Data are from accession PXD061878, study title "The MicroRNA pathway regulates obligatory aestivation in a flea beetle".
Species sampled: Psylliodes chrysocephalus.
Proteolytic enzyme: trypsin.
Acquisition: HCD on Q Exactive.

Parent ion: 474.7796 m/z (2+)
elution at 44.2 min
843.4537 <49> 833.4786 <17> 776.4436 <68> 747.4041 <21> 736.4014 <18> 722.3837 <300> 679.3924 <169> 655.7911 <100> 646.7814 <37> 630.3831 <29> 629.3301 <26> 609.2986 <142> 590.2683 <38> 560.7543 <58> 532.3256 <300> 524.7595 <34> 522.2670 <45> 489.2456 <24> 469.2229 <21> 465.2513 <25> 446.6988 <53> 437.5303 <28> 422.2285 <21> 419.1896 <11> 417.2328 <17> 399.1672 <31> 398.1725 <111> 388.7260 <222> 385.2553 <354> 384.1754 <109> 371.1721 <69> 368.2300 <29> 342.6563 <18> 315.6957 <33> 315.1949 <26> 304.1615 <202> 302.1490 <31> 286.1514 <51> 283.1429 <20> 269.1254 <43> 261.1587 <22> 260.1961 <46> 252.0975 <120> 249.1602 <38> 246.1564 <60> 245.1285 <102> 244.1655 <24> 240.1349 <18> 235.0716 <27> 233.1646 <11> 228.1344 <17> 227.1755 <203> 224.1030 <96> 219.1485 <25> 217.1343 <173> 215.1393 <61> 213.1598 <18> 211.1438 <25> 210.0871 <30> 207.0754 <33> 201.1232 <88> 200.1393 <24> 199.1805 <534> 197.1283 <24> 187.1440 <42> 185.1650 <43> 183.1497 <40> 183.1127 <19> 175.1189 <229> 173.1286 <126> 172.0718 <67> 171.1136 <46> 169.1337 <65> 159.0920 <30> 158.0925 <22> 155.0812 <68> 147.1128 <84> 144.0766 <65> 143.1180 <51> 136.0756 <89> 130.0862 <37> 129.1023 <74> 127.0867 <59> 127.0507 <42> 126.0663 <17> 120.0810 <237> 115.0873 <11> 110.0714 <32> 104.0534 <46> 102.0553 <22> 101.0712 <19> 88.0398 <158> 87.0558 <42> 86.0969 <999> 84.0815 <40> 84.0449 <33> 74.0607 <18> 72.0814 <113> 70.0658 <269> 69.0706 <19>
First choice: LILSFEAR (prob. 0.98)
Molecular formula: C44H73N11O12
Calculated monoisotopic mass: 947.5440 Da
Error: +0.7 ppm
Share of listed intensity explained: 34%
Bonds covered: 5 of 7
From protein: Uridine 5'-monophosphate synthase (PSYICH_LOCUS11791, A0A9P0GGE8)
Protein's organism: Psylliodes chrysocephalus
Measured neutral mass: 947.545 Da
Order not fixed by the main ion series: F5-E6
Matched peaks:
imm. L/I 86.0969
a2+ 199.1805
y6+ 722.3837
imm. F 120.0810
y1+ 175.1189
b2+ 227.1755
y5+ 609.2986
y2+ 246.1564
y4+ 522.2670
imm. E-H2O 84.0449
y1-NH3+ 158.0925
imm. E 102.0553